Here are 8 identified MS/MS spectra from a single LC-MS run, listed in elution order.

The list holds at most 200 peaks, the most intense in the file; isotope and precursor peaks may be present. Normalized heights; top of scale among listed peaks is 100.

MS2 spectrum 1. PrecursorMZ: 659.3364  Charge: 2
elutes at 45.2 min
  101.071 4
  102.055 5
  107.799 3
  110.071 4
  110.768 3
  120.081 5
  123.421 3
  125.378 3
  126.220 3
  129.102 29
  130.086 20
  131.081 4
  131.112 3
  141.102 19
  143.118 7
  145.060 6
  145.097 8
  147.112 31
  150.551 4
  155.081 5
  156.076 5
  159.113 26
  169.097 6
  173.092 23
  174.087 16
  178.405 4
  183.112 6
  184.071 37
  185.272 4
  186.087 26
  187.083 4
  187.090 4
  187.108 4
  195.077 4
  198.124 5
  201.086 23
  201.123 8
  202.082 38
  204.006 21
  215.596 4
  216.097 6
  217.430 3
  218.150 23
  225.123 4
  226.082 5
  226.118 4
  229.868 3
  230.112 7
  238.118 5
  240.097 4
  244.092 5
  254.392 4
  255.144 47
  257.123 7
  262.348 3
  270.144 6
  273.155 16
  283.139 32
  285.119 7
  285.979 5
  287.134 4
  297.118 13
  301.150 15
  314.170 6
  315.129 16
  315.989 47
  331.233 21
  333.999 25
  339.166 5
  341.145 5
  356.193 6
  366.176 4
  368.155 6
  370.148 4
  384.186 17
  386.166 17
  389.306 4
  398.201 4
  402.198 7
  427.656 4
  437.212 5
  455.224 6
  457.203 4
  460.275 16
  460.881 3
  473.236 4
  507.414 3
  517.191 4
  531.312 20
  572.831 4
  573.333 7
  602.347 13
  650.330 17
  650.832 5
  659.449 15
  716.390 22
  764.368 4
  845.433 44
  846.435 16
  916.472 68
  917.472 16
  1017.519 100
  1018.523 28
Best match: GGSVTAENAAELAK [secure]
Annotated peaks: 102.06 immonium E, 129.10 y1-18, 130.09 y1-17, 145.06 GS internal, 145.10 TA-28 internal, 147.11 y1, 155.08 TA-18 internal, 159.11 SV-28 internal, 169.10 SV-18 internal, 173.09 TA internal, 174.09 a3, 184.07 b3-18, 186.09 NA internal, 187.09 NA internal 13C, 187.11 SV internal, 201.09 AE internal, 201.12 y2-17, 202.08 b3, 216.10 EN-28 internal, 218.15 y2, 226.08 EN-18 internal, 244.09 EN internal, 257.12 NAA internal, 273.16 a4, 283.14 b4-18, 297.12 AEN-18 internal, 301.15 b4, 314.17 AEL internal, 315.13 AEN internal, 331.23 y3, 384.19 b5-18, 386.17 AENA internal, 402.20 b5, 455.22 b6-18, 460.28 y4, 473.24 b6, 531.31 y5, 602.35 y6, 650.33 precursor-18(2+), 650.83 precursor-18(2+) 13C, 716.39 y7, 845.43 y8, 846.44 y8 13C, 916.47 y9, 917.47 y9 13C, 1017.52 y10, 1018.52 y10 13C

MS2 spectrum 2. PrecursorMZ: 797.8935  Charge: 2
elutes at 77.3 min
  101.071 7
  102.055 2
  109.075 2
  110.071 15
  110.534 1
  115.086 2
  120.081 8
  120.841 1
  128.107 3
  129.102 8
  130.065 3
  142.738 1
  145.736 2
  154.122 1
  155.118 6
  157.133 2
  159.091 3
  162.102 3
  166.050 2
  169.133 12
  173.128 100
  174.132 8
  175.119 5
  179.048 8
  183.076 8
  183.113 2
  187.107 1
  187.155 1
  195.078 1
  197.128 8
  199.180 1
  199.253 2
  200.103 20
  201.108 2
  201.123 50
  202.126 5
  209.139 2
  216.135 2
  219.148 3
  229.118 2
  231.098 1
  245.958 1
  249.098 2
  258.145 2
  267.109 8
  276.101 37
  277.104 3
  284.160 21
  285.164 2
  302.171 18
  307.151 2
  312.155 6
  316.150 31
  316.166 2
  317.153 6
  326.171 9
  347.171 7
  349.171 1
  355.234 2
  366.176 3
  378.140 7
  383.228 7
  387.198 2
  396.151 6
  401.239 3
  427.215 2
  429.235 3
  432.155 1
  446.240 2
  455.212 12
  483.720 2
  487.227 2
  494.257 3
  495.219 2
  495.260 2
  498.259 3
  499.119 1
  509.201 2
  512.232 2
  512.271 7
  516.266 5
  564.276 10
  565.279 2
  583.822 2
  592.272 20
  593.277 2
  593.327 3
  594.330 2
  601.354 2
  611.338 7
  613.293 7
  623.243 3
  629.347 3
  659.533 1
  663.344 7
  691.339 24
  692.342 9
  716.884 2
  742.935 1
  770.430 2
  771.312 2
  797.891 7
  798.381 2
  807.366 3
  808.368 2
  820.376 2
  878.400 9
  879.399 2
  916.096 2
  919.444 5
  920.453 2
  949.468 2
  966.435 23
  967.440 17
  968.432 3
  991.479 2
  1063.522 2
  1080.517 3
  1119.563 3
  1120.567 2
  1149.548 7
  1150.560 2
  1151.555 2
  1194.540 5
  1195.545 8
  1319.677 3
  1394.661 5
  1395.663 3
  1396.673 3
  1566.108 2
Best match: TVTVDLPVEEHVPC[Carbamidomethyl] [secure]
Annotated peaks: 102.06 immonium E, 110.07 immonium H, 169.13 PV-28 internal, 173.13 a2, 174.13 a2 13C, 179.05 y1, 183.11 b2-18, 197.13 PV internal, 201.12 b2, 202.13 b2 13C, 229.12 DL internal, 249.10 EH-18 internal, 267.11 EH internal, 276.10 y2, 277.10 y2 13C, 284.16 b3-18, 285.16 b3-18 13C, 302.17 b3, 316.15 TVD internal, 317.15 TVD internal 13C, 326.17 DLP internal, 366.18 EHV internal, 378.14 EEH-18 internal, 383.23 b4-18, 396.15 EEH internal, 401.24 b4, 429.24 TVDL internal, 455.21 PVEE internal, 483.72 y8(2+), 495.22 VEEH internal, 498.26 b5-18, 512.23 y4, 516.27 b5, 592.27 PVEEH internal, 593.28 PVEEH internal 13C, 601.35 a6, 611.34 b6-18, 629.35 b6, 691.34 PVEEHV internal, 692.34 PVEEHV internal 13C, 797.89 precursor(2+), 966.44 y8, 967.44 y8 13C, 1194.54 y10, 1319.68 b12, 1394.66 y12, 1395.66 y12 13C, 1396.67 y12 13C2

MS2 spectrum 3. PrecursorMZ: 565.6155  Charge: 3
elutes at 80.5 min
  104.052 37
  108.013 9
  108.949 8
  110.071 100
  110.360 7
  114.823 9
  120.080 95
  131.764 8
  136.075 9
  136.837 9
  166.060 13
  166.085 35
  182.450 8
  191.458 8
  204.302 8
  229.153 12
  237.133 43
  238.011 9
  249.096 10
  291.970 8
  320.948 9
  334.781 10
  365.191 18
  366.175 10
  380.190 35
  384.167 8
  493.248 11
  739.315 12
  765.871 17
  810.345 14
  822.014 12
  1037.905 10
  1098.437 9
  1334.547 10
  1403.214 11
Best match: VHQQMDALIEHVQF [probable]
Annotated peaks: 104.05 immonium M, 110.07 immonium H, 120.08 immonium F, 166.09 y1, 237.13 b2, 365.19 b3, 366.18 EHV internal, 380.19 IEH internal, 493.25 b4, 739.32 b6, 810.35 b7

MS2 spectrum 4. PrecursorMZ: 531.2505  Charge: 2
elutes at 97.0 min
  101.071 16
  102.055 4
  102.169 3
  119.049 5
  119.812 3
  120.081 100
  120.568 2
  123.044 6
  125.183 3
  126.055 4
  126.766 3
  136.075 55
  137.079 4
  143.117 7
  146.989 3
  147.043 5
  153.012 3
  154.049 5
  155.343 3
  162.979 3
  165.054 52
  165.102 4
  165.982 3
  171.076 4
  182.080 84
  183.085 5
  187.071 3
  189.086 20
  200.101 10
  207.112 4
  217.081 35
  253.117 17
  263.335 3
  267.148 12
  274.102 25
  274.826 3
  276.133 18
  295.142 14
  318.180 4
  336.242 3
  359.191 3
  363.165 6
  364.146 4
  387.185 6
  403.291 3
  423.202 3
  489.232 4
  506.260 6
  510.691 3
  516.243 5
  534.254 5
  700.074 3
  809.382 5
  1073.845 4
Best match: SEGIFFQAY [secure]
Annotated peaks: 101.07 immonium Q, 102.06 immonium E, 120.08 immonium F, 136.08 immonium Y, 137.08 immonium Y 13C, 182.08 y1, 183.09 y1 13C, 187.07 EG internal, 189.09 a2, 200.10 QA internal, 217.08 b2, 253.12 y2, 267.15 FF-28 internal, 274.10 b3, 276.13 FQ internal, 295.14 FF internal, 318.18 GIF internal, 359.19 a4, 363.17 y3-18, 364.15 y3-17, 387.19 b4, 423.20 FFQ internal, 506.26 a5, 516.24 b5-18, 534.25 b5, 809.38 b7

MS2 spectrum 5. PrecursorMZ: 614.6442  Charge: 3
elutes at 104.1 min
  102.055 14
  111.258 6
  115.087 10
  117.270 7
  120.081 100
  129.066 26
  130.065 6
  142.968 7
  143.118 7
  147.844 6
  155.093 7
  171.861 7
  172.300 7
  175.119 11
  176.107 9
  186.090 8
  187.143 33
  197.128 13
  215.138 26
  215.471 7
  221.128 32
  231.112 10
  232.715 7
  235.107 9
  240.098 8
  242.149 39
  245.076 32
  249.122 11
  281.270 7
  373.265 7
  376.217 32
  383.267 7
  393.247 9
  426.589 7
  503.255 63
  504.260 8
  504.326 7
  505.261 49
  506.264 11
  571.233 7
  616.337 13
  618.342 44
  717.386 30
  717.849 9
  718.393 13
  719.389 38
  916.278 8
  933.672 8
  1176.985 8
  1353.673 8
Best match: AGLFTFDEELTIEQAR via the M+2 peak [probable]
Annotated peaks: 102.06 immonium E, 120.08 immonium F, 129.07 b2, 175.12 y1, 242.15 b3, 503.26 y4, 504.26 y4 13C, 505.26 y4 13C2, 506.26 y4 13C3, 616.34 y5, 717.39 y6, 718.39 y6 13C

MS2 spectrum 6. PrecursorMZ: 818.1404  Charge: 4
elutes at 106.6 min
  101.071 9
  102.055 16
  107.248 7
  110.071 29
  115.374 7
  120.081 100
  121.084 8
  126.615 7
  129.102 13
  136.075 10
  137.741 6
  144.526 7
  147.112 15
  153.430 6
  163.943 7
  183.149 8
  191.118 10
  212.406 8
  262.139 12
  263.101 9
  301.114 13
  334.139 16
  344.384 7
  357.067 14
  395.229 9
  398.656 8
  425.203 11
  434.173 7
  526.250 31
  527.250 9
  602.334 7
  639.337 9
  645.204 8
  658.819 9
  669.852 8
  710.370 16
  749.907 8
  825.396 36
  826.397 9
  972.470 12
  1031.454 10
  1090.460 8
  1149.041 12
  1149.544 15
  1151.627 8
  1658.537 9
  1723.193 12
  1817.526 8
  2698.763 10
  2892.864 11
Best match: DGQATSHPLSFPIDKAEDVSEAFDAITYDK via the M+2 peak [probable]
Annotated peaks: 101.07 immonium Q, 102.06 immonium E, 110.07 immonium H, 120.08 immonium F, 121.08 immonium F 13C, 129.10 y1-18, 136.08 immonium Y, 147.11 y1, 262.14 y2, 263.10 FD internal, 301.11 b3, 334.14 AFD internal, 425.20 y3, 526.25 y4, 527.25 y4 13C, 639.34 y5, 710.37 y6, 825.40 y7, 826.40 y7 13C, 972.47 y8

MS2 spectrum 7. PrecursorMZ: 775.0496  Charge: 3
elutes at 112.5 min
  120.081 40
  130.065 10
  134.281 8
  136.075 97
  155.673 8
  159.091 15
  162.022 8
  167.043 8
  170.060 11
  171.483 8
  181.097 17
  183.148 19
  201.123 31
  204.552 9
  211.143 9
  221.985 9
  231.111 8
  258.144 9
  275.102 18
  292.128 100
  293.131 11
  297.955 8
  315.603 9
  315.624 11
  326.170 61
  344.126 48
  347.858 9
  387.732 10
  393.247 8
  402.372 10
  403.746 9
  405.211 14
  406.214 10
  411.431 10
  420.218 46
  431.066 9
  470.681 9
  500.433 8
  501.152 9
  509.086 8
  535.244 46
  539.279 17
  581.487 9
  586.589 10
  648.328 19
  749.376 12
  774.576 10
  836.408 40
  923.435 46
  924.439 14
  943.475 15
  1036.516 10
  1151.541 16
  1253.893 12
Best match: YQLPLDVNPMDISSTIDSTGR via the M+1 peak [secure]
Annotated peaks: 136.08 immonium Y, 183.15 LP-28 internal, 201.12 IS internal, 211.14 LP internal, 275.10 b2-17, 292.13 b2, 293.13 b2 13C, 326.17 PLD internal, 344.13 PMD internal, 405.21 b3, 420.22 y4, 535.24 y5, 539.28 PLDVN internal, 648.33 y6, 749.38 y7, 836.41 y8, 923.44 y9, 924.44 y9 13C, 943.48 b8, 1036.52 y10, 1151.54 y11

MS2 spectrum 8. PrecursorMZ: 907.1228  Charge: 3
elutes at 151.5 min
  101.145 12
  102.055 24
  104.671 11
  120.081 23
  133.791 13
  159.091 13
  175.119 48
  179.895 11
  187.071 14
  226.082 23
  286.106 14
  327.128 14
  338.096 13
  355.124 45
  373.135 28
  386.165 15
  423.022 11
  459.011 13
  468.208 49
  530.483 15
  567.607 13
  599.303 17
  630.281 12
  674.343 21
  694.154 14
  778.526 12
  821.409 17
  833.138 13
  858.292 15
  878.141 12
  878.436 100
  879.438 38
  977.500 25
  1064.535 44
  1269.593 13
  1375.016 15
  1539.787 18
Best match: ENELIGNVDEIVSEISVGFGEEAIR via the M+1 peak [probable]
Annotated peaks: 102.06 a1, 120.08 immonium F, 175.12 y1, 187.07 GE internal, 226.08 b2-18, 355.12 b3-18, 373.14 b3, 386.17 GNVD internal, 468.21 b4-18, 599.30 b5, 674.34 y6, 821.41 y7, 878.44 y8, 879.44 y8 13C, 977.50 y9, 1064.54 y10

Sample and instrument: The origin of the sample is Brugia malayi. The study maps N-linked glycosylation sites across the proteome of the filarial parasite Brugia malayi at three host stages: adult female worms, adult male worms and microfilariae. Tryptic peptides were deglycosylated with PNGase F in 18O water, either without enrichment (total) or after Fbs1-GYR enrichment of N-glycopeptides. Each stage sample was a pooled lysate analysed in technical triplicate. Sample details: material: whole worms; time: adult female; treatment: PNGase F deglycosylation in 18O water; extract: total tryptic peptides (no enrichment). The protein sample was treated with trypsin for digestion. The mass spectrometer used was Q Exactive, with HCD as the fragmentation method.